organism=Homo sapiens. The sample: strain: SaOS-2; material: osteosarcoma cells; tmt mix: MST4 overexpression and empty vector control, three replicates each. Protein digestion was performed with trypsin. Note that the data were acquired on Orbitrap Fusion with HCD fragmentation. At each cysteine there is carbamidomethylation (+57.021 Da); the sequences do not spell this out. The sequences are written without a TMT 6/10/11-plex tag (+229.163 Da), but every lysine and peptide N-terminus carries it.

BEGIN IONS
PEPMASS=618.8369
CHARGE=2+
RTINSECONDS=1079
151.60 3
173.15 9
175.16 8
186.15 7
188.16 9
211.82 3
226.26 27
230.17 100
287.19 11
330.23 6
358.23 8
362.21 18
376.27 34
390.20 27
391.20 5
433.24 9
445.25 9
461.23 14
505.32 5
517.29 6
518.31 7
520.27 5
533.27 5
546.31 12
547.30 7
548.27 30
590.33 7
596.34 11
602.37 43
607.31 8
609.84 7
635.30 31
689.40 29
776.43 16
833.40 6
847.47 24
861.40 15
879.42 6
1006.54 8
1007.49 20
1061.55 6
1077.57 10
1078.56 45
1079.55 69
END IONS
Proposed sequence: CASSPEK
Chance of being right: 0.99
Modifications: only the fixed ones
Formula: C46[13C]8H91N11[15N]2O17S
Cleavage: one end was not made by the enzyme
Order not fixed by the main ion series: none
Fragment assignments:
m/z 376.27: y(1)
m/z 505.32: y(2)
m/z 602.37: y(3)
m/z 689.40: y(4)
m/z 776.43: y(5)
m/z 847.47: y(6)
m/z 390.20: b(1)
m/z 461.23: b(2)
m/z 548.27: b(3)
m/z 635.30: b(4)
m/z 861.40: b(6)
m/z 362.21: a(1)
m/z 433.24: a(2)
m/z 520.27: a(3)
m/z 607.31: a(4)
m/z 833.40: a(6)
m/z 230.17: tag ion